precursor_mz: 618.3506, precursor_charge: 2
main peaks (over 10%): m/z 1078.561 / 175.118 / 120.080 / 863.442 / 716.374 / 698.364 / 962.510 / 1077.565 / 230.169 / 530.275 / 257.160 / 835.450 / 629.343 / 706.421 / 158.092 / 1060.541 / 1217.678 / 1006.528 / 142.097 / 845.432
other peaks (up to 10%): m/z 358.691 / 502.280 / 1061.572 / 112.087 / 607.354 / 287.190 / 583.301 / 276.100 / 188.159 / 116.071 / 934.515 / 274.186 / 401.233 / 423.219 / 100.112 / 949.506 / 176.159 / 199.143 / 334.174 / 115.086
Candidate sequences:
  (+229.16)-GNEVSFVVR	99%
Calculated mass: 1234.6873 Da; Mass error: -0.5 ppm; Protein match: Integrin alpha-2 domain-containing protein (NEMVEDRAFT_v1g238305, A7RHH6); Precursor neutral mass: 1234.687 Da; Residues the ladder does not order: none
Matched peaks: 112.087 immonium R-17 | 120.080 immonium F | 158.092 y1-17 | 175.118 y1 | 199.143 internal-VV | 230.169 whole tag | 257.160 y2-17 | 274.186 y2 | 287.190 b1 | 334.174 internal-VSF | 401.233 b2 | 502.280 a3 | 530.275 b3 | 607.354 y5 | 629.343 b4 | 698.364 b5-18 | 706.421 y6 | 716.374 b5 | 835.450 a6 | 845.432 b6-18 | 863.442 b6 | 934.515 a7 | 949.506 y8 | 962.510 b7 | 1061.572 b8

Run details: Origin (species): Nematostella vectensis. Enzymatic digestion was performed using trypsin. The data come from Q Exactive.